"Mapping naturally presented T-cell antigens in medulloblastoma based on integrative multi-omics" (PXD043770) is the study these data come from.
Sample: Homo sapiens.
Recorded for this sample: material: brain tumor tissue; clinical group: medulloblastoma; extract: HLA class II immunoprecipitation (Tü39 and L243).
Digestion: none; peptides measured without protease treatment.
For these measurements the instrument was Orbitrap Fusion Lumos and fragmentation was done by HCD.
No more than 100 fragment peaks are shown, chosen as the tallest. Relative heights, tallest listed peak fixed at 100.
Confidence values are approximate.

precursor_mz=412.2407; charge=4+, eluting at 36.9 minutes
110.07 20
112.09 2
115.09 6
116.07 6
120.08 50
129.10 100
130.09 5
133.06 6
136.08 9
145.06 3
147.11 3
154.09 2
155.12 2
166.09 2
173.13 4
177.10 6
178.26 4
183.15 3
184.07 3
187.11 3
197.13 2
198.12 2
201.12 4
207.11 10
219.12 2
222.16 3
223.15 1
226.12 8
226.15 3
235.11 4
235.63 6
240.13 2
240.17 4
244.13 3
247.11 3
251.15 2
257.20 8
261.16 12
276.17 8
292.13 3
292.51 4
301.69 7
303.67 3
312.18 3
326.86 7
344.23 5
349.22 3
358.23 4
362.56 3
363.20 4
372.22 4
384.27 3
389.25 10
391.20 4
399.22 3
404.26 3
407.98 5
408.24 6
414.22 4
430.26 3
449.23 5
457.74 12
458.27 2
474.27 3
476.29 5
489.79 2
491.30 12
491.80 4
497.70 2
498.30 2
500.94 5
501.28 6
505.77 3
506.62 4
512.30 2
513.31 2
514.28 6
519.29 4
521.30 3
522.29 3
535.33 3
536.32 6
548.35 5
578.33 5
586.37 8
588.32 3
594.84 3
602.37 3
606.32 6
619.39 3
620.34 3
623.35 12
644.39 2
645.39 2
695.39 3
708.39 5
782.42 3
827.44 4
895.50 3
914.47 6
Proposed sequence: KKSFKLSGFSFKKN
Match probability: 99%
Molecular formula: C78H124N20O19
Monoisotopic mass: 1644.9352 Da
Explained intensity: 65%
Backbone bonds with an ion: 12 of 13
From protein: Myristoylated alanine-rich C-kinase substrate (MARCKS, P29966)
Organism: Homo sapiens
Observed mass: 1644.934 Da
Order taken from the database: G8-F9
Explained peaks:
120.08 → imm F
129.10 → b2^2
133.06 → y1
145.06 → internal SG
173.13 → internal LS-CO
201.12 → internal LS
207.11 → internal SF-CO
235.11 → internal SF
240.17 → b2-NH3
244.13 → y2-NH3
257.20 → b2
261.16 → y2
276.17 → internal FK
292.13 → internal SGF
301.69 → b5-NH3^2
303.67 → y5-NH3^2
312.18 → y5^2
344.23 → b3
358.23 → b6-NH3^2
363.20 → internal KSF
372.22 → y3-NH3
389.25 → y3
404.26 → internal FKK
407.98 → precursor-NH3^4
408.24 → precursor-NH3^4 iso1
414.22 → y7^2
430.26 → b8-NH3^2
449.23 → y8-NH3^2
457.74 → y8^2
474.27 → b4-NH3
476.29 → internal SFKL
491.30 → b4
505.77 → y9-NH3^2
506.62 → y13^3
512.30 → b9^2
514.28 → y9^2
519.29 → y4-NH3
536.32 → y4
578.33 → y10^2
602.37 → b5-NH3
606.32 → y5-NH3
619.39 → b5
620.34 → b11-H2O^2
623.35 → y5
695.39 → y12^2
827.44 → y7
914.47 → y8